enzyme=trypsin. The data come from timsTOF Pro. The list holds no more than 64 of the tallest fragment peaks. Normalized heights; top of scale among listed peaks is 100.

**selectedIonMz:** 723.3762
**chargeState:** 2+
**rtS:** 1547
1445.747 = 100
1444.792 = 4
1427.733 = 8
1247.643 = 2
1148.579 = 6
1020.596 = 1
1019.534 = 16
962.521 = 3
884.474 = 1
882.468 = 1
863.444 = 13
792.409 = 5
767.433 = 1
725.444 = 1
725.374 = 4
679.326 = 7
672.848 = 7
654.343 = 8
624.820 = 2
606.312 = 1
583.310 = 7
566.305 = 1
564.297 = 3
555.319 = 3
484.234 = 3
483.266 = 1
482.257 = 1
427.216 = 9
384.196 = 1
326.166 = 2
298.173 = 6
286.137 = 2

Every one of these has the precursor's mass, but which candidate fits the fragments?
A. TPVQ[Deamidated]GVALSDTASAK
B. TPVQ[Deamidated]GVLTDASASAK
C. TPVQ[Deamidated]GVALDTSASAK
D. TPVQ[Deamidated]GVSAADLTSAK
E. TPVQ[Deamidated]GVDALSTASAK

Answer: C
Tally of matched b and y ions: 14 for A, 10 for B, 16 for C, 10 for D and 12 for E.

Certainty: 99%
Fragment matches:
286.14  int. VQ[Deamidated]G
298.17  b(3)
427.22  b(4)
482.26  int. PVQ[Deamidated]GV
484.23  b(5)
564.30  y(6)
583.31  b(6)
654.34  b(7)
672.85  y(14)++
679.33  y(7)
767.43  b(8)
792.41  y(8)
863.44  y(9)
882.47  b(9)
962.52  y(10)
1019.53  y(11)
1148.58  y(12)
1247.64  y(13)
1445.75  precursor